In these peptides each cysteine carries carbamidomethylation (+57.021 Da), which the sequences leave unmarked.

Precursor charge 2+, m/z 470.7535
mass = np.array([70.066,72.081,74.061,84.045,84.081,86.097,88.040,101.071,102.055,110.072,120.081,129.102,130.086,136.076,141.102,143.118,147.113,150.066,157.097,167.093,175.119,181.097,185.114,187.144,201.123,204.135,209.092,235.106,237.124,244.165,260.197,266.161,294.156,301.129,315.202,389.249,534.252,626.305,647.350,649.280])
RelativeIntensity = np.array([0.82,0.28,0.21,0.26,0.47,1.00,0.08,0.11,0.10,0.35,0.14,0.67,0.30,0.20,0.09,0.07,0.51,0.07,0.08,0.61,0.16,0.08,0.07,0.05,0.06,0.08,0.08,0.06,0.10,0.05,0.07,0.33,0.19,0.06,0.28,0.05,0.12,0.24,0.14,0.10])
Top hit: no peptide assigned

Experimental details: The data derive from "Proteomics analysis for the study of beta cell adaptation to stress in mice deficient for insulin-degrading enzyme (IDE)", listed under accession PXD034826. The sample derives from Mus musculus. Islets (~100 per mouse) lysed in RIPA, ethanol-precipitated, reduced/alkylated (TCEP/CAA), trypsin digested; nanoLC on 50 cm C18 column, 180 min gradient, Q Exactive Plus, top-10 data-dependent HCD, triplicate injections. Experimental condition: strain: NOD; material: pancreatic islets. Enzyme used for proteolysis: trypsin. Processing: isotope clusters collapsed and converted to charge 1; other peaks left as measured.